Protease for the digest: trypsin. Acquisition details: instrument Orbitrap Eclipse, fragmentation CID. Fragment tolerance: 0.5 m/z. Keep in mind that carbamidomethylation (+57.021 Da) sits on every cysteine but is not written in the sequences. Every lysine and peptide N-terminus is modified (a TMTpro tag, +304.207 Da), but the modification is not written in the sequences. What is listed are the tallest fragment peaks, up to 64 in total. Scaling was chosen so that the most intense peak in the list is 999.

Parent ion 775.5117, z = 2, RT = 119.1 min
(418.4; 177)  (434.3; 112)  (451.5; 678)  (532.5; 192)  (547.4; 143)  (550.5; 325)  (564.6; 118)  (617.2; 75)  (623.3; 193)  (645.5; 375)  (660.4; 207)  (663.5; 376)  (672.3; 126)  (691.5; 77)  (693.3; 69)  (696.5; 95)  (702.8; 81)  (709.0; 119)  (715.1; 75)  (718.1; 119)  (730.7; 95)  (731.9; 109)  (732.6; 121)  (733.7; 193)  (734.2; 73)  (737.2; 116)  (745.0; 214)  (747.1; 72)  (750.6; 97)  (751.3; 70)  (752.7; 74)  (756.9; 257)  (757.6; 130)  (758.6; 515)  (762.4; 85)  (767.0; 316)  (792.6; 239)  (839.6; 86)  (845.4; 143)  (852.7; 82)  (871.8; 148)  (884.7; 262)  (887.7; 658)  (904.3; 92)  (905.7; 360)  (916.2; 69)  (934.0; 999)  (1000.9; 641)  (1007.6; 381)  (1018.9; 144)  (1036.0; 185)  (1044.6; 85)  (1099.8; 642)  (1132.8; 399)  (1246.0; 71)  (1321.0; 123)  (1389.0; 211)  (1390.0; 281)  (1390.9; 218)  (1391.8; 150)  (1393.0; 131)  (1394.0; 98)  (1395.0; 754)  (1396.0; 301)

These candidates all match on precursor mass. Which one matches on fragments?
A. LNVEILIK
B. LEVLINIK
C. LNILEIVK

Answer: C (LNILEIVK). For the b and y ions, the match counts are 7 for A, 7 for B and 14 for C.

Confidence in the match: 99%
Peaks accounted for: 451.5: y1, 550.5: y2, 663.5: y3, 792.6: y4, 905.7: y5, 1018.9: y6, 1132.8: y7, 418.4: b1, 645.5: b3, 758.6: b4, 887.7: b5, 1000.9: b6, 1099.8: b7, 434.3: y1-NH3, 532.5: b2 or y2-H2O, 767.0: parent-H2O²⁺